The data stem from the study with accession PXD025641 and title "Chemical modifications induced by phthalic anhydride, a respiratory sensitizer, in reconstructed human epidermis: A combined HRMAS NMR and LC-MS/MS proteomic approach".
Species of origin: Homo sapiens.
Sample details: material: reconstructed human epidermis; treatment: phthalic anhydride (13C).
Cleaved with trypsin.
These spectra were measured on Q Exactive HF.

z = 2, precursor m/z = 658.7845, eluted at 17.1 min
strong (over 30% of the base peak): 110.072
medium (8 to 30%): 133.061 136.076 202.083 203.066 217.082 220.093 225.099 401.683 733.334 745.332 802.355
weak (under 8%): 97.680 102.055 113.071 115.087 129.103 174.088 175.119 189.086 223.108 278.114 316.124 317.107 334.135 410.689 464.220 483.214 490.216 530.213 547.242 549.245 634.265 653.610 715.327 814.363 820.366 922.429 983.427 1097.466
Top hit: HSQHGSVSYNSN, probability 99%
Monoisotopic mass: 1315.5541 Da | Precursor mass error: +0.2 ppm | Intensity explained: 78% | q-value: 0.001 | Protein match: Filaggrin (FLG, P20930) | Species: Homo sapiens | Neutral mass: 1315.554 Da | Termini: one end was not made by the enzyme | Order not fixed by the main ion series: H1-S2, Q3-H4
Matched peaks: [(133.061, "y1"), (220.093, "y2"), (334.135, "y3"), (225.099, "b2"), (490.216, "b4"), (547.242, "b5"), (634.265, "b6"), (733.334, "b7"), (820.366, "b8"), (410.689, "b8^2"), (983.427, "b9"), (1097.466, "b10"), (549.245, "b10^2"), (202.083, "y2-18"), (203.066, "y2-17"), (316.124, "y3-18"), (317.107, "y3-17"), (530.213, "b5-17"), (715.327, "b7-18"), (802.355, "b8-18"), (401.683, "b8-18^2"), (483.214, "b9-18^2"), (278.114, "internal-YN"), (110.072, "imm(H)"), (136.076, "imm(Y)")]